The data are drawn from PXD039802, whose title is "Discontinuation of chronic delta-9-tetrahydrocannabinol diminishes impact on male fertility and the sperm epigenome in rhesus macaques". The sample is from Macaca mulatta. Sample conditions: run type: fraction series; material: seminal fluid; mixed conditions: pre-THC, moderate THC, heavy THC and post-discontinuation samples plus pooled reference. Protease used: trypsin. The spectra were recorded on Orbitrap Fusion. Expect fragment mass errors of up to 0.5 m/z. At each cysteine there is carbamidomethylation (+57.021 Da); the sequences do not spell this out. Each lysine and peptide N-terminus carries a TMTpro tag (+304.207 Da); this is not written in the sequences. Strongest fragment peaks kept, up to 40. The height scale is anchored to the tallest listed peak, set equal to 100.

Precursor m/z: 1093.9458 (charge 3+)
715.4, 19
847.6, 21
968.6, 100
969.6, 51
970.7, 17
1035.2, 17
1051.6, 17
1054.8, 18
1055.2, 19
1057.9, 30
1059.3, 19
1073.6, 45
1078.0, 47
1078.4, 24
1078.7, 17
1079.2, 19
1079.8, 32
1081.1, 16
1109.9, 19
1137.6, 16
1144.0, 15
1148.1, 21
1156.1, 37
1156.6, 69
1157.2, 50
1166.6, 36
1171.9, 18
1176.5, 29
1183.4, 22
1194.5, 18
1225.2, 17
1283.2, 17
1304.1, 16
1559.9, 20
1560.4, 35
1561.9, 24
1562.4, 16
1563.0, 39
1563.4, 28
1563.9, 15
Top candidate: LCGIVSWGTGCALAQKPGVYTK picked at isotope +1, probability 55%
Precursor neutral mass: 3278.816 Da (M+1 peak)
Marked peaks: [(715.4, "y3+"), (847.6, "b5+"), (968.6, "y6+"), (969.6, "y6+ M+1"), (1051.6, "y14++"), (1079.8, "y15++"), (1156.1, "b16++"), (1283.2, "b19++")]